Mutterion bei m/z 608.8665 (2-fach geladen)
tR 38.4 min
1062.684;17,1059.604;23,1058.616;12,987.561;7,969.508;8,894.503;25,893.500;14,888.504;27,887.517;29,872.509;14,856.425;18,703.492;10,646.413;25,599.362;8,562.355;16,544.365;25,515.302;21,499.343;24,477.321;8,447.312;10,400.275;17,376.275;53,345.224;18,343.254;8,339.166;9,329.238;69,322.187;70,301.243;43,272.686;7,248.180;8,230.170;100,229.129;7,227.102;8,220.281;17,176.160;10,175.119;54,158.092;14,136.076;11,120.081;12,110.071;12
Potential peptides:
1) (+229.16)-VAVFPEVAR	0.99
Modifications: a TMT 6/10/11-plex tag on the N-terminus
Monoisotopic mass: 1215.7178 Da
Explained intensity: 45%
Cleavages seen: 6 of 8
Peptide ends: one end was not made by the enzyme
Annotated peaks: 230.17 is whole tag, 329.24 is b1+, 175.12 is y1+, 301.24 is a1+, 646.41 is b4+, 499.34 is b3+, 345.22 is y3+, 400.28 is b2+, 158.09 is y1-NH3+, 872.51 is b6+, 120.08 is immonium F, 229.13 is y2-NH3+

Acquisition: This one is from Oceanidesulfovibrio marinus. Sample details: run type: fraction series; strain: CS1; material: cells. Peptides were produced with trypsin as the protease. Tandem mass spectra were obtained on Q Exactive Plus by means of HCD fragmentation.